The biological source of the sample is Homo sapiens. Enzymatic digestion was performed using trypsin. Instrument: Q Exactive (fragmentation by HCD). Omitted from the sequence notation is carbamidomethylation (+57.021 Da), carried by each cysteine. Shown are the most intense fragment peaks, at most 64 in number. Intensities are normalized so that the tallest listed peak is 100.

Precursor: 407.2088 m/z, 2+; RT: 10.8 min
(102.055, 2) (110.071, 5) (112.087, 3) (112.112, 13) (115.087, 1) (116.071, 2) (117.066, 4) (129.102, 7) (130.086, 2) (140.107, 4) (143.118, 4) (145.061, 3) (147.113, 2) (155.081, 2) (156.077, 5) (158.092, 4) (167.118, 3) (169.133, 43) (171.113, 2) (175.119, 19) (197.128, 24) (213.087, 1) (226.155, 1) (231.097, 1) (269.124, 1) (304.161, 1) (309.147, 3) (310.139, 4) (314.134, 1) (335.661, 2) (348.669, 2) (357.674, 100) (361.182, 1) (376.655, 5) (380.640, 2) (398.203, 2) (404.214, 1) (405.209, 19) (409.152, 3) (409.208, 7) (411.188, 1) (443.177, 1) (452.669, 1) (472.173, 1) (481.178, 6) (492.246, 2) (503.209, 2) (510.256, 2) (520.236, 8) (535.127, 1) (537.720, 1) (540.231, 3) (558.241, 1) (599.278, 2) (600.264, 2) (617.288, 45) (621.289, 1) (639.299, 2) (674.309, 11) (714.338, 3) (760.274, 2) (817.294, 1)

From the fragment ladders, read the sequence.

In neutral form, the 2+ precursor at m/z 407.2088 has a mass of 812.403 Da.

The y series is read from the C-terminus and starts from water plus a proton (19.018):
y1 175.119: +156.101 = R
y2 304.161: +129.042 = E
y4 520.236: +216.075 = a gap consistent with D + T, or E + S
y5 617.288: +97.052 = P
y6 714.338: +97.050 = P
Subtracting the last y ion from MH+: 99.07 = V

In the b series, reading runs from the N-terminus and begins at a proton (1.007):
b2 197.128: +196.121 = a gap consistent with P + V
b? 510.256: +313.128 = residues left unassigned
b? 639.299: +129.043 = E
MH+ less water exceeds the last b ion by 156.10, corresponding to R

Sequence with mass gaps: VPP[216.075]ER.

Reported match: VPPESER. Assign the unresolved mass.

216.075 = ES (calculated 216.075)
Peptide mass: 812.403 Da (calculated).

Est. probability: 0.99
Fragment annotation: Imm-E = 102.055 | Imm-R-NH3 = 112.087 | y1-NH3 = 158.092 | a2 = 169.133 | y1 = 175.119 | b2 = 197.128 | y2 = 304.161 | y5++ = 309.147 | internal PES = 314.134 | y6-H2O++ = 348.669 | y6++ = 357.674 | precursor-H2O++ = 398.203 | b4-H2O = 405.209 | internal PPES = 411.188 | internal PESE = 443.177 | b5-H2O = 492.246 | y4-NH3 = 503.209 | b5 = 510.256 | y4 = 520.236 | internal PPESE = 540.231 | y5-H2O = 599.278 | y5-NH3 = 600.264 | y5 = 617.288 | b6-H2O = 621.289 | b6 = 639.299 | y6 = 714.338